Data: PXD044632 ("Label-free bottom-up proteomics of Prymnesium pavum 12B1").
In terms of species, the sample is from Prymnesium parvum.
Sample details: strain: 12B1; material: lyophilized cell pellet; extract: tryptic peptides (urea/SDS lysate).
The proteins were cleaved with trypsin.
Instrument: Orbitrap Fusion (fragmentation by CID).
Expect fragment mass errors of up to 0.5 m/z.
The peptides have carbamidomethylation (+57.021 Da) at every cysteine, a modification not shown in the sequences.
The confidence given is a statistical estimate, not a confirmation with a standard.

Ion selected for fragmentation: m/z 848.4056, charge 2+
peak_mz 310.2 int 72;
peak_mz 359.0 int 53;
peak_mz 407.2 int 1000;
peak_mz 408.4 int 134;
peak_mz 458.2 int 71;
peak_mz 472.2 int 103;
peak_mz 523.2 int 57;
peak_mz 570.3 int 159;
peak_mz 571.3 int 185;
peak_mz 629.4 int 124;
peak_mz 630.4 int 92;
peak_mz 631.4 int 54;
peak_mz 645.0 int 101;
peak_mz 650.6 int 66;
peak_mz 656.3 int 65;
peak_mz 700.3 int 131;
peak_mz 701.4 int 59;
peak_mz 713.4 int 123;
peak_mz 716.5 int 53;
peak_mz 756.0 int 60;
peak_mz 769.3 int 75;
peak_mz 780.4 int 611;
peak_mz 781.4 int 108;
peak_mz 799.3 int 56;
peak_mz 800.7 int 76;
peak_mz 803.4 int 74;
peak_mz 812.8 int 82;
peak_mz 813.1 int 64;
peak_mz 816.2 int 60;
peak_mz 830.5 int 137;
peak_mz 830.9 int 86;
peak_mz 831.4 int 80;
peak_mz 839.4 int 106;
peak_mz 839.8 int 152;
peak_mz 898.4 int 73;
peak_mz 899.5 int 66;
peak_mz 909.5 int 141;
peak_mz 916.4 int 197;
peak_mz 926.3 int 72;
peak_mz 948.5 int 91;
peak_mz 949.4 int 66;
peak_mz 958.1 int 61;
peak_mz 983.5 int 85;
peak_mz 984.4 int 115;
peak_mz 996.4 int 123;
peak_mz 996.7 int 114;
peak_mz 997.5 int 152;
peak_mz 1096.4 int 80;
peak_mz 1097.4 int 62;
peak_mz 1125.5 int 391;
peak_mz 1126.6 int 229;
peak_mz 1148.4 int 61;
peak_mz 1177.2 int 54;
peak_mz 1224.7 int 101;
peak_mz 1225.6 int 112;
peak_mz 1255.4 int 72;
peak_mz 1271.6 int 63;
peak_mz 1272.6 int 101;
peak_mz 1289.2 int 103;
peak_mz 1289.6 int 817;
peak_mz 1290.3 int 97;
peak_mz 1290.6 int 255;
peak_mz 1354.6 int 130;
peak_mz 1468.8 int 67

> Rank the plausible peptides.
INDEVESEPLYPYK
ID confidence: 0.99
Other possibilities: none close

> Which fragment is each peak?
407.2 [y(3)] | 1289.6 [b(11)] | 780.4 [y(6)] | 1125.5 [y(9)] | 1126.6 [b(10)] | 916.4 [b(8)] | 571.3 [b(5)] | 570.3 [y(4)] | 909.5 [y(7)] | 408.4 [y(3) iso1] | 700.3 [b(6)] | 996.4 [y(8) or b(9)-NH3] | 781.4 [y(6) iso1] | 839.4 [p-H2O++] | 472.2 [b(4)] | 1272.6 [b(11)-NH3] | 1224.7 [y(10)] | 769.3 [b(7)-H2O] | 898.4 [b(8)-H2O] | 310.2 [y(2)] | 1468.8 [y(12)] | 1271.6 [b(11)-H2O] | 701.4 [b(6) iso1]